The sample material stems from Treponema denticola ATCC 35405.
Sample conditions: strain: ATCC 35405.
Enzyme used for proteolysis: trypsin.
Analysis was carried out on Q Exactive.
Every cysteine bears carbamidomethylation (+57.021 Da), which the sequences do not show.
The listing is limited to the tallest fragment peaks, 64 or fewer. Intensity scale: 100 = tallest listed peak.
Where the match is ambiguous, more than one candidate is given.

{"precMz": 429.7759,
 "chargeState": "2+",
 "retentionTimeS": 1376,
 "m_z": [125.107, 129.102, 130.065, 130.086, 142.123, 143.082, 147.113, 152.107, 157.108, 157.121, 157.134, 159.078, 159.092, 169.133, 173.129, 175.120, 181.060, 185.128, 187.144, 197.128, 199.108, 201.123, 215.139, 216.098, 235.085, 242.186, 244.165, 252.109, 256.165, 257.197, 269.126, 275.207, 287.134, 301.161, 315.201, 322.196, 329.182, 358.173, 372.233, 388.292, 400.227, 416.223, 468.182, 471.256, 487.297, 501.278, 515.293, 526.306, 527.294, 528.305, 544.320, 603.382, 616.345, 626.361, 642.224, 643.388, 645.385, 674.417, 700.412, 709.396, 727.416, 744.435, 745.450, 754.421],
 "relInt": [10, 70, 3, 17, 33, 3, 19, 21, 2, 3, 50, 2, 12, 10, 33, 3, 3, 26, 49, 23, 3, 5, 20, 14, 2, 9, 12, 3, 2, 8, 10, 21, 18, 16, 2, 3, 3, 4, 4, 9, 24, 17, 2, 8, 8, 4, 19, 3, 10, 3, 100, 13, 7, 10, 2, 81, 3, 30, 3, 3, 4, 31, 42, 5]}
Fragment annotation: 129.102 (y1-H2O+) | 130.086 (y1-NH3+) | 147.113 (y1+) | 157.134 (a2+) | 185.128 (b2+) | 256.165 (b3+) | 257.197 (y2-H2O+) | 269.126 (internal ASQ-H2O) | 275.207 (y2+) | 287.134 (internal ASQ) | 329.182 (internal SQL) | 358.173 (internal AASQ) | 388.292 (y3+) | 471.256 (b5+) | 603.382 (y5+) | 674.417 (y6+) | 745.450 (y7+)
Candidate: LAASQLKK
Assignment confidence: 99%
Could also be: -
PTMs: none | Formula: C38H71N11O11 | Matched intensity: 35% | Backbone bonds with an ion: 6 of 7 | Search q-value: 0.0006